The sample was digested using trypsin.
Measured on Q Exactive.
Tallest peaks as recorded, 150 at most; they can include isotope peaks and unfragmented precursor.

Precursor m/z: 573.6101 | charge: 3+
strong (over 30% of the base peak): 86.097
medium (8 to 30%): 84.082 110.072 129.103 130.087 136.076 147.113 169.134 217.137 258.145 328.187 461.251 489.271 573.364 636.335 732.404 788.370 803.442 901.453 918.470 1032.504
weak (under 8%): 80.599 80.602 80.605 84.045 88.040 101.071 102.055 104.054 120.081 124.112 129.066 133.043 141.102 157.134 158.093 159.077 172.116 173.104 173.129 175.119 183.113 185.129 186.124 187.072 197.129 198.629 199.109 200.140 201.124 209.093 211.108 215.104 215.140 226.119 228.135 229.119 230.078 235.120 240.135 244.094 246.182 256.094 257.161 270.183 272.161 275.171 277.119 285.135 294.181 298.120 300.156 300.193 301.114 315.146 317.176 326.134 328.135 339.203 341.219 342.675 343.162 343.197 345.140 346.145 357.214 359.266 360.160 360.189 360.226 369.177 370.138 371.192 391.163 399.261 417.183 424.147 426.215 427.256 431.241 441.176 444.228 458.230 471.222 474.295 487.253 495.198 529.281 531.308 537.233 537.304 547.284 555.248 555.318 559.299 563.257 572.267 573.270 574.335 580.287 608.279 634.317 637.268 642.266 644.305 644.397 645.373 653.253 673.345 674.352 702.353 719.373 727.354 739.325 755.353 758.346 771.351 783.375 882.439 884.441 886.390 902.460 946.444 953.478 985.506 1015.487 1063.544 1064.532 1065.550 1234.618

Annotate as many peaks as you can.
147.11 is y1 +K; 246.18 is y2 +V; 360.23 is y3 +N; 489.27 is y4 +E; 636.34 is y5 +F; 783.38 is y6 +M(+15.99); 946.44 is y7 +Y; 357.21 is b3 +DKL; 555.32 is b5 +PT; 702.35 is b6 +M(+15.99); 129.10 is y1-H2O; 130.09 is y1-NH3; 343.20 is y3-NH3; 719.37 is y6-CH4SO; 882.44 is y7-CH4SO; 953.48 is y8-CH4SO; 226.12 is b2-H2O; 339.20 is b3-H2O; 537.30 is b5-H2O; 342.68 is b6-H2O++; 88.04 is a1; 674.35 is a6; 328.14 is int. PTM(+15.99)-H2O; 346.15 is int. PTM(+15.99); 391.16 is int. FEN; 417.18 is int. PTM(+15.99)A; 84.05 is E-H2O immonium; 84.08 is K-NH3 immonium; 86.10 is L/I immonium; 102.06 is E immonium; 104.05 is M immonium; 120.08 is F immonium; 136.08 is Y immonium

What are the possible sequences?
1. DKLPTM(+15.99)AYM(+15.99)FENVK (0.99)
Likely interfering peptide: INDASALWQK [z=2] - 228.14 is b2; 275.17 is y2; 343.16 is b3; 461.25 is y3; 572.27 is b6; 574.34 is y4; 645.37 is y5; 732.40 is y6; 803.44 is y7; 918.47 is y8